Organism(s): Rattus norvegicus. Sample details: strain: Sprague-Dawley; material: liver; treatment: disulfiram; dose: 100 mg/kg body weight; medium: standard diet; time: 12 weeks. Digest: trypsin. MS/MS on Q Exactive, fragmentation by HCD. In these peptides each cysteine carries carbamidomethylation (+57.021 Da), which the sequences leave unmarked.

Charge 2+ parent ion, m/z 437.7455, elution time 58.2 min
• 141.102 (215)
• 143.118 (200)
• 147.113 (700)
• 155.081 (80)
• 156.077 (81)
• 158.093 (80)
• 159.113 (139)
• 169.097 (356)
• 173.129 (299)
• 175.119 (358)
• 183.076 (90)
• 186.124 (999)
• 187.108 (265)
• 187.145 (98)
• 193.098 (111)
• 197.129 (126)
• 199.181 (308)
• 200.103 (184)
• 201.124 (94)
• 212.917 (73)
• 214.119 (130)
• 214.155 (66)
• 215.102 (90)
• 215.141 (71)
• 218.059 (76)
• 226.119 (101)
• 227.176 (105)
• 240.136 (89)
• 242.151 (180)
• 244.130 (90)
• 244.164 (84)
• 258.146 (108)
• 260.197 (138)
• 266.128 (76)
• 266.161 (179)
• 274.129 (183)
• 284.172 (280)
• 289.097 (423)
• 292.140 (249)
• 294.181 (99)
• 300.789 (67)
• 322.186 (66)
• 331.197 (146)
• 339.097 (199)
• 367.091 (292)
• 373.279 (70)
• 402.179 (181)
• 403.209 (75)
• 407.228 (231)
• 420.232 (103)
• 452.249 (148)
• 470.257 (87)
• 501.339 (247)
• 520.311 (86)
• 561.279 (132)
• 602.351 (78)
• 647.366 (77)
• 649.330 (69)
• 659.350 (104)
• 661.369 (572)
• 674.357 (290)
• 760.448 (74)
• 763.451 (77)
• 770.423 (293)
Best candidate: NVCGALLK
Match confidence: very strong
Could also be: none
Chemical formula: C37H67N11O11S
Monoisotopic mass: 873.4742 Da
Mass error: +2.5 ppm
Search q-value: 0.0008
Species: Rattus norvegicus
Residues the ladder does not order: N1-V2, G4-A5
Annotation: y_1+ = 147.113 | y_2+ = 260.197 | y_3+ = 373.279 | y_5+ = 501.339 | y_6+ = 661.369 | b_2+ = 214.119 | a_2+ = 186.124 | int(GAL) = 242.151 | int(CGA) = 289.097 | int(CGAL) = 402.179